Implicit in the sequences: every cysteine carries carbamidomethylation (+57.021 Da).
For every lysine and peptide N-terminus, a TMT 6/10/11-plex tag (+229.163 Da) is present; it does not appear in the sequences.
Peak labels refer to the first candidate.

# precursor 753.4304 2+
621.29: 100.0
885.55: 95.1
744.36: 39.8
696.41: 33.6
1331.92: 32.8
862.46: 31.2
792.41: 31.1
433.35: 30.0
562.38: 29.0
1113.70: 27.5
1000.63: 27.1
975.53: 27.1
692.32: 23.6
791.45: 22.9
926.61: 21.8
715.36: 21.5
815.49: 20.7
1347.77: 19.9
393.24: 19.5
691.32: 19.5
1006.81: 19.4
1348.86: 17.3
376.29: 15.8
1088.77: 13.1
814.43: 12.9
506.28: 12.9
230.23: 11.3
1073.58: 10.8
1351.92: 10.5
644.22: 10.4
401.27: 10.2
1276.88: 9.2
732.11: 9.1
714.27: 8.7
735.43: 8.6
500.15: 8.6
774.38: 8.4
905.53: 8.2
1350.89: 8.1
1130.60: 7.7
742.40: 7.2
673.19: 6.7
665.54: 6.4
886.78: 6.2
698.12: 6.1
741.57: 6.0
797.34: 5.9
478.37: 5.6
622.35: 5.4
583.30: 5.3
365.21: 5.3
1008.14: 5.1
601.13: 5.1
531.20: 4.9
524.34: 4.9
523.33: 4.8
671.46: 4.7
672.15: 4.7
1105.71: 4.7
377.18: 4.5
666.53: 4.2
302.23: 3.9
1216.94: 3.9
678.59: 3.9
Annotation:
- 531.20: y4
- 715.36: y6 +AL
- 814.43: y7 +V
- 885.55: y8 +A
- 1000.63: y9 +D
- 1113.70: y10 +L
- 393.24: b1 +Y
- 506.28: b2 +L
- 621.29: b3 +D
- 692.32: b4 +A
- 791.45: b5 +V
- 862.46: b6 +A
- 975.53: b7 +L
- 1088.77: b8 +L
- 1331.92: b10 +QD
- 401.27: y3-17
- 365.21: a1
- 478.37: a2
- 744.36: precursor-18^2
- 622.35: b3 M+1
Likeliest peptide: YLDAVALLQDR
Certainty: 99%
Chemical formula: C65[13C]4H113N16[15N]O20; Precursor error: +0.7 ppm; Bond coverage: 9 of 10; Protein match: Uncharacterized protein (PAPYR_165, A0ABQ8UV15); Location: 915-925; Organism: Paratrimastix pyriformis; Measured neutral mass: 1504.846 Da

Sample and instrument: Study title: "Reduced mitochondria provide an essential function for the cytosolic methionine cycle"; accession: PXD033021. The origin of the sample is Paratrimastix pyriformis. Recorded for this sample: material: cells; tmt channels: differential centrifugation subcellular fractions (LOPIT). Proteins were cut into peptides with trypsin. Measured on Orbitrap Fusion (CID). Expect fragment mass errors of up to 0.5 m/z.